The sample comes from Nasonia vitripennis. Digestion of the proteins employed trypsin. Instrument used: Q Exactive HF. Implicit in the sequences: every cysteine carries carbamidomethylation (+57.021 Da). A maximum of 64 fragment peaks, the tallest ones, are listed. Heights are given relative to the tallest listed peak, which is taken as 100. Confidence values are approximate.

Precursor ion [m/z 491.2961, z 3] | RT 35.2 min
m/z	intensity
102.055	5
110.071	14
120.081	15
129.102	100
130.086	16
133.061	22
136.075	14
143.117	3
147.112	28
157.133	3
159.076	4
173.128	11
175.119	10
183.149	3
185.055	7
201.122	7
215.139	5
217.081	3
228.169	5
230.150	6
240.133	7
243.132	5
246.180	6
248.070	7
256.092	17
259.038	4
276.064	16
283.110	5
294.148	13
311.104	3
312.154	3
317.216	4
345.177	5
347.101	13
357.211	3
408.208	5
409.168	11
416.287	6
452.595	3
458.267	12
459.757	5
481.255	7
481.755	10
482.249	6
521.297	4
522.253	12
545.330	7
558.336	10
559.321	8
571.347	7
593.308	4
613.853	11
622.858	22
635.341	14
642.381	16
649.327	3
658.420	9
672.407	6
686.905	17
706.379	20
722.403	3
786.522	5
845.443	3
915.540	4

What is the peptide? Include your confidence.
VKESIEKLEVAVK
Estimated probability: 0.99

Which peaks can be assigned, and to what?
147.112 is y1 | 246.180 is y2 | 317.216 is y3 | 416.287 is y4 | 545.330 is y5 | 658.420 is y6 | 915.540 is y8 | 558.336 is y10^2+ | 622.858 is y11^2+ | 686.905 is y12^2+ | 228.169 is b2 | 357.211 is b3 | 613.853 is b11^2+ | 129.102 is y1-H2O | 130.086 is y1-NH3 | 345.177 is internal-KES | 102.055 is imm. E

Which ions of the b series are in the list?
b2, b3 and b11.

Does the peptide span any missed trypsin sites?
2 left uncut: after K2 and K7.